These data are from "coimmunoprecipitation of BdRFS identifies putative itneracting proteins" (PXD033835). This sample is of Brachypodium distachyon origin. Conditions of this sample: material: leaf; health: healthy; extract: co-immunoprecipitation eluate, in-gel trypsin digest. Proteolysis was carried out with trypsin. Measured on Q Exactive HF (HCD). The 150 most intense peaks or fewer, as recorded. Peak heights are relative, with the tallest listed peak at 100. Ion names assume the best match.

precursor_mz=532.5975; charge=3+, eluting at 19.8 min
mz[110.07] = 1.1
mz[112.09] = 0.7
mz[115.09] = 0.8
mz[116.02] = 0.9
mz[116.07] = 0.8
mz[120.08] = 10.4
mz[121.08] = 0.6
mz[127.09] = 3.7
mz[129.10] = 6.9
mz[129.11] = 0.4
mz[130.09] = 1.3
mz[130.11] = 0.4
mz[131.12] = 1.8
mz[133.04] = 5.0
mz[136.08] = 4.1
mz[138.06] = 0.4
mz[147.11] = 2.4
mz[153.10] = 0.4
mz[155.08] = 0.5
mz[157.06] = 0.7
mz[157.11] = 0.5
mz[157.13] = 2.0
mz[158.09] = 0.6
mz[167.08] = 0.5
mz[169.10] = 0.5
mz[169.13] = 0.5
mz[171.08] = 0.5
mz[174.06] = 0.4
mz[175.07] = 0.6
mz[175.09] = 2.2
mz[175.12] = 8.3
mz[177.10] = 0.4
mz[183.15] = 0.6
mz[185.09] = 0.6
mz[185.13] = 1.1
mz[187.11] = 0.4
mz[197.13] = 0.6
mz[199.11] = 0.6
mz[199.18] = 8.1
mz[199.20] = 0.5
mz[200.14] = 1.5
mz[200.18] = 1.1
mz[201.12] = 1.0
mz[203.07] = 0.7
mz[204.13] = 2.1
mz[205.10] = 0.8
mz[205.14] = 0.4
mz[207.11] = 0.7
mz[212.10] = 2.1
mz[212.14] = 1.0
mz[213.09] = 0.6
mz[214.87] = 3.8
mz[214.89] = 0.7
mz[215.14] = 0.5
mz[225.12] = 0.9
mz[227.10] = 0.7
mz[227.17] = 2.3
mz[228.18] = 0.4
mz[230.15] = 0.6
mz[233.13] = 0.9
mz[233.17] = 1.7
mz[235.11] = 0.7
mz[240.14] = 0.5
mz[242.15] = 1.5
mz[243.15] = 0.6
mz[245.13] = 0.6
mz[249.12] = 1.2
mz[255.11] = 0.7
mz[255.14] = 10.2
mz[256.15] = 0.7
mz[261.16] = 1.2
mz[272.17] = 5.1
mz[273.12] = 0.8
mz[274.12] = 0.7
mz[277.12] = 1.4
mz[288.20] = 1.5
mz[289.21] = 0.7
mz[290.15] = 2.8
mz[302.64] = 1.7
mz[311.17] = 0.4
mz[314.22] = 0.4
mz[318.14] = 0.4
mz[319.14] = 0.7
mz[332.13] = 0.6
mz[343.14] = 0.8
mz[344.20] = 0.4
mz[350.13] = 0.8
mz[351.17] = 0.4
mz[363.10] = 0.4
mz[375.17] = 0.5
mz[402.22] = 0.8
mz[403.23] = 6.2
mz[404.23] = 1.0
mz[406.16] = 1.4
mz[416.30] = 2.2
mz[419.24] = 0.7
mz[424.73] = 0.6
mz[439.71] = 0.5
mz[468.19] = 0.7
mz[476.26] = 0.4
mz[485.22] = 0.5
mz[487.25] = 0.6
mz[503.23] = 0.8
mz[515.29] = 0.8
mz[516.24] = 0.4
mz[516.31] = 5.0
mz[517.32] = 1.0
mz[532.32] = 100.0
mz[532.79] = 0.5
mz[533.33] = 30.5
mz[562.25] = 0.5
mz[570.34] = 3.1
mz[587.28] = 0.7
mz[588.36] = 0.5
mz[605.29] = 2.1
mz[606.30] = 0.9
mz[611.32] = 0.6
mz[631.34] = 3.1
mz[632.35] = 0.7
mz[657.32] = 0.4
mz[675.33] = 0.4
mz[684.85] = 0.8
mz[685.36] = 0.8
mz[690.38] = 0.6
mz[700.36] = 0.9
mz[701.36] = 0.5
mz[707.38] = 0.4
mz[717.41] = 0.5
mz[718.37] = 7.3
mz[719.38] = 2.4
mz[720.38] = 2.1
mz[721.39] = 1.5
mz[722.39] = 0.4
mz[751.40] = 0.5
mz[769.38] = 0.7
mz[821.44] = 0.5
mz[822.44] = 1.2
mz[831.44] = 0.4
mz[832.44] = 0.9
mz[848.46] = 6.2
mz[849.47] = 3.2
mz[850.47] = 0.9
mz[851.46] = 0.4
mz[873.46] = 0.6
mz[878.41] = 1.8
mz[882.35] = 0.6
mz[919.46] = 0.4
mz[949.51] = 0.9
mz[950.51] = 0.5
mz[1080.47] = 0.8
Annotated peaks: 112.09 is immonium R-17; 120.08 is immonium F; 121.08 is immonium F+i; 129.11 is immonium R; 133.04 is immonium C(cam); 157.11 is y1-18; 158.09 is y1-17; 175.12 is y1; 200.14 is b2; 273.12 is y2-17; 290.15 is y2; 363.10 is int(C(+57.02)SD); 403.23 is y3; 404.23 is y3+i; 406.16 is int(FEE); 439.71 is b7(2+); 516.31 is y4; 517.32 is y4+i; 587.28 is b5-18; 605.29 is b5; 606.30 is b5+i; 631.34 is y5; 632.35 is y5+i; 690.38 is a6; 718.37 is b6; 719.38 is b6+i; 720.38 is b6+2i; 878.41 is b7; 1080.47 is b9
Matches:
- AKFEELC(+57.02)SDLIDR (prob. 50%)
- AKFEELC(+57.02)SDLLDR (prob. 50%)
The I/L forms fit the peaks equally well.
Neutral mass: 1594.771 Da